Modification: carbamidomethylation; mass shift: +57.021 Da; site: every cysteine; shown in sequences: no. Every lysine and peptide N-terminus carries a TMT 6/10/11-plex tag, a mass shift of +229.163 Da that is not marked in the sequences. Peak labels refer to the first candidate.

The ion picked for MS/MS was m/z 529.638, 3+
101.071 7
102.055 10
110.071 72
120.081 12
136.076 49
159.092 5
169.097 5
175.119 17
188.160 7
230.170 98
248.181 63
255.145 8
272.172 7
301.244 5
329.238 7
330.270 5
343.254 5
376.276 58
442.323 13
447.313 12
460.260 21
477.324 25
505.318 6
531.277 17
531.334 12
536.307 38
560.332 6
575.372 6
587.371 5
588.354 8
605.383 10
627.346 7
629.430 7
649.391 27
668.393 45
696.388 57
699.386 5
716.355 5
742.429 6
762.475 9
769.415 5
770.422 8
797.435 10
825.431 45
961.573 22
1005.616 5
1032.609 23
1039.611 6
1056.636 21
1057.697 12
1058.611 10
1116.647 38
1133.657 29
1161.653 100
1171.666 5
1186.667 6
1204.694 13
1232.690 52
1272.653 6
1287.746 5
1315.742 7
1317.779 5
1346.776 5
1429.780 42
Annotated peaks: 175.119 -> y1+ | 272.172 -> y2+ | 629.430 -> y3+ | 1056.636 -> y7+ | 1171.666 -> y8+ | 531.277 -> b2+ | 716.355 -> b4+ | 1315.742 -> b7+ | 255.145 -> y2-NH3+ | 1039.611 -> y7-NH3+ | 1287.746 -> a7+ | 101.071 -> imm. Q | 102.055 -> imm. E | 159.092 -> imm. W | 230.170 -> intact tag
Candidate: WDQGLEKPR
Chance of being right: 90%
Protein: Protein flightless-1 homolog (FLII, Q13045); Residues: 476-484; Protein's organism: Homo sapiens; Order not fixed by the main ion series: Q3-G4, L5-E6

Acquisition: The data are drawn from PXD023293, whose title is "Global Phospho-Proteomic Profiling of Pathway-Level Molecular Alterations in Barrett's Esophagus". The sample derives from Homo sapiens. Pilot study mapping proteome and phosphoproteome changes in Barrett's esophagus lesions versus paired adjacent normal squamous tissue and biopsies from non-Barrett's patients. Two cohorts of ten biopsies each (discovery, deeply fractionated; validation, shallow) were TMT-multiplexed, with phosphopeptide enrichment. Conditions of this sample: material: esophageal biopsy; multiplexed: Barrett's esophagus, paired adjacent normal and non-Barrett's control biopsies. Peptides were generated by digestion with trypsin. Acquisition instrument: Q Exactive HF-X. Note that fragments of known charge are reported as if singly charged.